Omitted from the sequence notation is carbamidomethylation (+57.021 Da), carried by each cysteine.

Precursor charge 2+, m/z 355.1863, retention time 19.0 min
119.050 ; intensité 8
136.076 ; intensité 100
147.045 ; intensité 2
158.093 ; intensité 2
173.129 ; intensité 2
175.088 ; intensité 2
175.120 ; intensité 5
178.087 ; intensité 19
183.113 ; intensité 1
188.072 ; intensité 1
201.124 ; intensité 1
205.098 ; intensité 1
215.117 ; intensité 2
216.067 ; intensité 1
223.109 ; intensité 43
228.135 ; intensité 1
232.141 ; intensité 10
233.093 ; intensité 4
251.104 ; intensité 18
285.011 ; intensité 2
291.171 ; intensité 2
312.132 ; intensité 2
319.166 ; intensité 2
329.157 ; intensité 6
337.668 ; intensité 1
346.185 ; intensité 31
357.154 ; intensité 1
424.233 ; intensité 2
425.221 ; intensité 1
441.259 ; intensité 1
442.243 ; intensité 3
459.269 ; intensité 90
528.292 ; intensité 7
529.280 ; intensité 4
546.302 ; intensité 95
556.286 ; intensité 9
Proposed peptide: YSLNGR (almost certain)
PTMs: none; Chemical formula: C30H48N10O10; Theoretical neutral mass: 708.3555 Da; Intensity explained: 88%; From protein: Nuclear factor of activated T-cells, cytoplasmic 1 (NFATC1, O95644); Protein's organism: Homo sapiens; Precursor neutral mass: 708.358 Da; Residues whose order the peaks leave open: none
Ions assigned:
mz,ion
136.08,imm. Y
158.09,y1-NH3+
173.13,int SL-CO
175.12,y1+
183.11,int SL-H2O
201.12,int SL
215.12,y2-NH3+
223.11,a2+
228.14,int LN
232.14,y2+
233.09,b2-H2O+
251.10,b2+
329.16,y3-NH3+
346.19,y3+
441.26,y4-H2O+
442.24,y4-NH3+
459.27,y4+
528.29,y5-H2O+
529.28,y5-NH3+
546.30,y5+

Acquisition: This one is from Homo sapiens. Protease for the digest: trypsin. Fragmentation by HCD.